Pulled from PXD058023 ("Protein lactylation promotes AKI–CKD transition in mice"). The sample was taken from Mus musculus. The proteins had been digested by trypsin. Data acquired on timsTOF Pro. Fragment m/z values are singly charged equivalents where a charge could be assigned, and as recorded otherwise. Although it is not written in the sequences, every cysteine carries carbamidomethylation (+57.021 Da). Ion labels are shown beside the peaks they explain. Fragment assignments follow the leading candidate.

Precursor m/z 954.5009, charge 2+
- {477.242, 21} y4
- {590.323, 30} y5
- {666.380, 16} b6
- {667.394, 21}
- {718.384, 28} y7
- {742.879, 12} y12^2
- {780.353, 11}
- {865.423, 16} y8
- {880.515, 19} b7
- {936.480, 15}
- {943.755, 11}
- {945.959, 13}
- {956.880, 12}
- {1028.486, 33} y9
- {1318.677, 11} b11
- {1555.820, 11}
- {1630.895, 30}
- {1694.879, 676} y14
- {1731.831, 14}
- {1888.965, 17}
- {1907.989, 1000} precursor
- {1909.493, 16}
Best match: NVPLLEK[+86.0368]YM[+15.9949]GALSQSR 90%
Modifications: hydroxyisobutyrylation on K7 and oxidation on M9
Theoretical neutral mass: 1906.9822 Da
Mass error: +2.6 ppm
Matched intensity: 92%
Protein match: Hydroxylysine kinase (Hykk, Q5U5V2)
Species: Mus musculus
Neutral mass: 1906.987 Da
Stretches of unproven order: N1-V2, P3-L4, L5-E6, G10-A11, S13-R16